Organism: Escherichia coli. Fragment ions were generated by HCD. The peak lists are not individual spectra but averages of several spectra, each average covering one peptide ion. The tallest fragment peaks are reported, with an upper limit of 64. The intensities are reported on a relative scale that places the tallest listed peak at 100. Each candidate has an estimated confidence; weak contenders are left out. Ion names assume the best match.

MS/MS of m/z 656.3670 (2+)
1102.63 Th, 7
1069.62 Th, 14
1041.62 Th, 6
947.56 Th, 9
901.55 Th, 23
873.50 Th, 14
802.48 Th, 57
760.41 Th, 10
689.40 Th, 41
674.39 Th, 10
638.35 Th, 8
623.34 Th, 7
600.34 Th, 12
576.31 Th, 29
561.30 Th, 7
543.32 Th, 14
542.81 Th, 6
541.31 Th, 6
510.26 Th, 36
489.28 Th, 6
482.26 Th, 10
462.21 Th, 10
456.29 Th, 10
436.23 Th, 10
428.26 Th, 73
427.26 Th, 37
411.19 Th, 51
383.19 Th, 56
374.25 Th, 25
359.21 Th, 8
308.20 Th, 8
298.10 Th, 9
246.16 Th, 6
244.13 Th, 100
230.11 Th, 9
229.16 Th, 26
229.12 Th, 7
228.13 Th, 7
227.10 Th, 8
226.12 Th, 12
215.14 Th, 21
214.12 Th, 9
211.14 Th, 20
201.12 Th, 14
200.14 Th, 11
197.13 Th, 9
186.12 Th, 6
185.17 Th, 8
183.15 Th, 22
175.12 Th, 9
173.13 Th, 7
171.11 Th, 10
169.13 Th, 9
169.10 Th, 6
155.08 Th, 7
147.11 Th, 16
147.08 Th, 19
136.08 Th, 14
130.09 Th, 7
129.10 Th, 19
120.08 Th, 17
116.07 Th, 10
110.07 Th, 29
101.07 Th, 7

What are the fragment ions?
147.11 [y1 +K]; 374.25 [y3 +AR]; 489.28 [y4 +D]; 576.31 [y5 +S]; 689.40 [y6 +L]; 802.48 [y7 +L]; 901.55 [y8 +V]; 298.10 [b3 +Q[-17.0265]AD]; 411.19 [b4 +I]; 510.26 [b5 +V]; 623.34 [b6 +L]; 129.10 [y1-H2O]; 130.09 [y1-NH3]; 155.08 [a2]; 383.19 [a4]; 482.26 [a5]

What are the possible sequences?
Q[-17.0265]ADIVLLSDARK (very high, 99%)

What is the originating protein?
Adenine deaminase (ade, P31441), residues 340 to 351.

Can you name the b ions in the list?
b3, b4, b5 and b6.